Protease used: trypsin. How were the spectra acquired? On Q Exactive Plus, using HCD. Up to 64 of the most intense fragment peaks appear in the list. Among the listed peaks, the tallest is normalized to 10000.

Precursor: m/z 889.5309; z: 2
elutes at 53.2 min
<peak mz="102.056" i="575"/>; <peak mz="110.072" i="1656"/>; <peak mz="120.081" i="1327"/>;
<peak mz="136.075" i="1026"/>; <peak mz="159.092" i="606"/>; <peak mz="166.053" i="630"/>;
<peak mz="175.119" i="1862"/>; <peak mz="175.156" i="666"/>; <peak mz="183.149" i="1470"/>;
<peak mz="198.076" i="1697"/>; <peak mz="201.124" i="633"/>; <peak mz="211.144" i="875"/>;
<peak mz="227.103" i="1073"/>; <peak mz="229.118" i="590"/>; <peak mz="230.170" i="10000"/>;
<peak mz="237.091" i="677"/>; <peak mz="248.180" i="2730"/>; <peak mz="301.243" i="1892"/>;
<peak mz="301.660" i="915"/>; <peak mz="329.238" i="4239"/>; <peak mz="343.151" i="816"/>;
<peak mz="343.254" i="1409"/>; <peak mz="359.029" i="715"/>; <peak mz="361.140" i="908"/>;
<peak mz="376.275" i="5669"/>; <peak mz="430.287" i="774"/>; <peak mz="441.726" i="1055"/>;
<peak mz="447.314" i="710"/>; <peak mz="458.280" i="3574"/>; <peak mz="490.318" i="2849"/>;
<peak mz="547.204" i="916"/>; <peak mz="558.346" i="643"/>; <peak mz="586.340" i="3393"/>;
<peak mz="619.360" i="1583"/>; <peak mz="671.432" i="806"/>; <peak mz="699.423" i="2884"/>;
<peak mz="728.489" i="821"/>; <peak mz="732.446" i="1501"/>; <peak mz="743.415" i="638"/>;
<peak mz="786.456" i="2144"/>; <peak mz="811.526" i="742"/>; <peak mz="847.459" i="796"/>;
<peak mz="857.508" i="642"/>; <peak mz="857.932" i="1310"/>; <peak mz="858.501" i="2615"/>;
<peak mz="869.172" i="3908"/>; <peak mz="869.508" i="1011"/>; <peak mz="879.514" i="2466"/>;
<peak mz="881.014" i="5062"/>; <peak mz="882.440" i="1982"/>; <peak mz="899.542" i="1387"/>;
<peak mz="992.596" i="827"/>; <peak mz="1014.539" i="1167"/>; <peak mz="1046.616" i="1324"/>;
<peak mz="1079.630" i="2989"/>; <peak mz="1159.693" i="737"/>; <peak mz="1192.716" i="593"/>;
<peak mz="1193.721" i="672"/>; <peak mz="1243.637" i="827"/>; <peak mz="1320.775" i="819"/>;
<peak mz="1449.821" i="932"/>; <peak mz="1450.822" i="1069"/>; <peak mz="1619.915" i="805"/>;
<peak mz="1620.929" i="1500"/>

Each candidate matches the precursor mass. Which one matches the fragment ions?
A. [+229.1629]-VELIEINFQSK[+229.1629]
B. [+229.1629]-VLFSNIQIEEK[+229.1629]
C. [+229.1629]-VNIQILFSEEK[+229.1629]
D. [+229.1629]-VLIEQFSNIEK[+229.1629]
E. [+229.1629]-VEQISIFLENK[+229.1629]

Answer: E

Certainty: 0.99
Fragment ions: 376.275 is y1; 490.318 is y2; 619.360 is y3; 732.446 is y4; 879.514 is y5; 992.596 is y6; 1079.630 is y7; 1192.716 is y8; 1320.775 is y9; 1449.821 is y10; 329.238 is b1; 458.280 is b2; 586.340 is b3; 699.423 is b4; 786.456 is b5; 899.542 is b6; 1046.616 is b7; 1159.693 is b8; 301.243 is a1; 430.287 is a2; 558.346 is a3; 671.432 is a4; 881.014 is precursor-NH3²⁺; 201.124 is internal-IS; 102.056 is imm E; 120.081 is imm F; 230.170 is tag ion; 1193.721 is y8 13C; 1450.822 is y10 13C